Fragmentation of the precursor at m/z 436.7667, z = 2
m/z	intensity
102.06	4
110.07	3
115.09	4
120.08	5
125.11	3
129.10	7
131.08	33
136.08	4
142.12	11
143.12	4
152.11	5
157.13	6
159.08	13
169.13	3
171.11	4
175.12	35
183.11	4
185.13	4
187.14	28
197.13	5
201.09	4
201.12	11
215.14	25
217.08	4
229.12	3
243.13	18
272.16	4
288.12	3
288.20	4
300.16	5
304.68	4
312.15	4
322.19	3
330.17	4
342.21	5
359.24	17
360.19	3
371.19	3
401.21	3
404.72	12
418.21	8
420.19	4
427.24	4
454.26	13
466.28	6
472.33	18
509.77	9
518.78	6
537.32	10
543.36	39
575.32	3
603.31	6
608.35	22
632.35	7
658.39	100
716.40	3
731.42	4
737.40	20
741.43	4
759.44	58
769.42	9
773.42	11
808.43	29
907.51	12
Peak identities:
y(1) 175.12
y(2) 288.20
y(3) 359.24
y(4) 472.33
y(5) 543.36
y(6) 658.39
y(7) 759.44
b(2) 215.14
b(3) 330.17
b(4) 401.21
y(7)-H2O 741.43
b(2)-H2O 197.13
b(3)-H2O 312.15
a(2) 187.14
int. AL-CO 157.13
int. AL 185.13
int. TD 217.08
int. TDA 288.12
int. DAL 300.16
int. DALA 371.19
Match: LTDALALR - confident, 99%
Modified residues: none | Formula: C38H69N11O12 | Monoisotopic mass: 871.5127 Da | Intensity explained: 50% | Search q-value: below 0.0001 | Protein match: Uncharacterized protein (DVU_0495, Q72ES4) | Protein positions: 89-96 | Organism: Nitratidesulfovibrio vulgaris
Further peaks fit a co-eluting peptide: SALEVAEAAYKR [z=3] - b(2) 159.08, b(3) 272.16, y(3) 466.28, y(4) 537.32, y(5) 608.35, y(6) 737.40, y(7) 808.43, y(8) 907.51

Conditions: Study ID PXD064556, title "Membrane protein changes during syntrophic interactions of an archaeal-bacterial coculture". The study covers Nitratidesulfovibrio vulgaris str. Hildenborough and Methanococcus maripaludis S2. Sample details: material: whole cells; medium: CCMA medium, anaerobic, 37 °C; time: stationary phase. Protein cleavage by trypsin. Note that the data were acquired on Orbitrap Exploris 480 with HCD fragmentation.